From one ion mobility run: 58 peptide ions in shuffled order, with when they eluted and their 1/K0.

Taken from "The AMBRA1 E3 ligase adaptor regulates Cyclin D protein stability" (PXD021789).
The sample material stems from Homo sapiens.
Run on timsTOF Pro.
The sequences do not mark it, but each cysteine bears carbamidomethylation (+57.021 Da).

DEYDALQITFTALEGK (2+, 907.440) RT 33.1 min; 1/K0 = 1.124
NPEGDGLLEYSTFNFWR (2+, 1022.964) RT 32.6 min; 1/K0 = 1.174
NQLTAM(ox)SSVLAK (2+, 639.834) RT 12.7 min; 1/K0 = 0.966
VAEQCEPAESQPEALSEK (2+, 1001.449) RT 11.2 min; 1/K0 = 1.147
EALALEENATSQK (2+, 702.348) RT 12.1 min; 1/K0 = 1.010
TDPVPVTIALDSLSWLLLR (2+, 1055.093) RT 47.1 min; 1/K0 = 1.251
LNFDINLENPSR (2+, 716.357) RT 23.1 min; 1/K0 = 0.995
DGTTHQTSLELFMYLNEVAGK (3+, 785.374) RT 33.0 min; 1/K0 = 1.010
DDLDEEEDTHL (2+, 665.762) RT 13.6 min; 1/K0 = 0.958
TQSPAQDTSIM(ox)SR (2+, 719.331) RT 6.5 min; 1/K0 = 0.978
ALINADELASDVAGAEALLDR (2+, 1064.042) RT 36.9 min; 1/K0 = 1.224
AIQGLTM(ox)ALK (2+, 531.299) RT 13.4 min; 1/K0 = 0.895
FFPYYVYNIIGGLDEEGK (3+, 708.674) RT 37.1 min; 1/K0 = 0.963
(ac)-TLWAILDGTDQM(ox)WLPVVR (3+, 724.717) RT 43.4 min; 1/K0 = 0.952
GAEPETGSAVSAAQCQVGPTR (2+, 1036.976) RT 12.7 min; 1/K0 = 1.141
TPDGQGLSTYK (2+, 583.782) RT 8.3 min; 1/K0 = 0.898
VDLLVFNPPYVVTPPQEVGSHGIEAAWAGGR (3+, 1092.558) RT 34.1 min; 1/K0 = 1.141
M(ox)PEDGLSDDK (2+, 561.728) RT 3.5 min; 1/K0 = 0.880
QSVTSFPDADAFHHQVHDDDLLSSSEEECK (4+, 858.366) RT 20.3 min; 1/K0 = 1.011
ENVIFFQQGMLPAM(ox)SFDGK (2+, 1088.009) RT 29.3 min; 1/K0 = 1.223
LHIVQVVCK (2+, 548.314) RT 13.1 min; 1/K0 = 0.893
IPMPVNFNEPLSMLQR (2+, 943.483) RT 32.2 min; 1/K0 = 1.148
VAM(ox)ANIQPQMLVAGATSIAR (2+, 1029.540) RT 26.2 min; 1/K0 = 1.219
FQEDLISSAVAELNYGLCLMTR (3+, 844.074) RT 44.7 min; 1/K0 = 0.970
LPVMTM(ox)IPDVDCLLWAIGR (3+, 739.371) RT 41.1 min; 1/K0 = 0.960
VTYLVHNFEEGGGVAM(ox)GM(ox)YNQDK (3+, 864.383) RT 18.6 min; 1/K0 = 1.099
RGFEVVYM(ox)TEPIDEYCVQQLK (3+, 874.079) RT 23.8 min; 1/K0 = 1.105
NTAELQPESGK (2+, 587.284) RT 4.3 min; 1/K0 = 0.875
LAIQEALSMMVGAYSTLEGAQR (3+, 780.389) RT 41.8 min; 1/K0 = 1.058
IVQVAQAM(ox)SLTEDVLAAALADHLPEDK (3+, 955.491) RT 37.0 min; 1/K0 = 1.158
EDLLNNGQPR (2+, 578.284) RT 9.3 min; 1/K0 = 0.895
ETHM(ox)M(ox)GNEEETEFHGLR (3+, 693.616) RT 10.0 min; 1/K0 = 0.936
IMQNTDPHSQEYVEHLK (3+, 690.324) RT 12.3 min; 1/K0 = 0.926
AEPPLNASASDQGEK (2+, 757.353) RT 8.3 min; 1/K0 = 0.998
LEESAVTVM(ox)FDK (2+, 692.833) RT 17.4 min; 1/K0 = 0.976
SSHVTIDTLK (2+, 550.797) RT 9.2 min; 1/K0 = 0.909
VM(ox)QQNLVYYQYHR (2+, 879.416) RT 14.2 min; 1/K0 = 1.117
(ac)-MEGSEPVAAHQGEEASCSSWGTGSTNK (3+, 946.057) RT 16.2 min; 1/K0 = 1.148
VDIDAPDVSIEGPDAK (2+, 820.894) RT 19.8 min; 1/K0 = 1.061
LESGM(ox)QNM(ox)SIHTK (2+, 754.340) RT 1.6 min; 1/K0 = 1.016
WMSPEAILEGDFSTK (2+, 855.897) RT 30.6 min; 1/K0 = 1.076
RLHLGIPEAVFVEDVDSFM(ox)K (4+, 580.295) RT 29.1 min; 1/K0 = 0.900
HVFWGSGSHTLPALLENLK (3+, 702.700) RT 27.6 min; 1/K0 = 0.972
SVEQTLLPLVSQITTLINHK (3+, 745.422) RT 41.4 min; 1/K0 = 1.008
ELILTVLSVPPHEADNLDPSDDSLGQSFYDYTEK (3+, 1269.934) RT 33.5 min; 1/K0 = 1.166
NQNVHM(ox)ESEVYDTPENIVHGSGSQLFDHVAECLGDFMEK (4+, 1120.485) RT 33.9 min; 1/K0 = 1.068
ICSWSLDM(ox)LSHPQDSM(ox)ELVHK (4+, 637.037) RT 21.1 min; 1/K0 = 0.872
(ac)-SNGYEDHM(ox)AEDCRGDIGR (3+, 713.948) RT 8.7 min; 1/K0 = 0.910
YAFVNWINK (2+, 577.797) RT 23.2 min; 1/K0 = 0.893
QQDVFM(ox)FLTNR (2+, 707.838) RT 25.0 min; 1/K0 = 0.991
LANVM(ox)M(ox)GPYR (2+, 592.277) RT 9.5 min; 1/K0 = 0.891
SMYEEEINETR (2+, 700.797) RT 12.1 min; 1/K0 = 0.967
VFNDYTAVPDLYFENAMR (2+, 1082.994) RT 30.4 min; 1/K0 = 1.236
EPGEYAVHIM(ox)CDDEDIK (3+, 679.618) RT 15.7 min; 1/K0 = 0.921
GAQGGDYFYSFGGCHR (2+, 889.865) RT 17.4 min; 1/K0 = 1.156
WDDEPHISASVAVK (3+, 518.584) RT 16.9 min; 1/K0 = 0.883
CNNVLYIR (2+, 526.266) RT 14.4 min; 1/K0 = 0.897
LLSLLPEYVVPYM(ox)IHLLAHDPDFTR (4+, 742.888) RT 36.2 min; 1/K0 = 0.955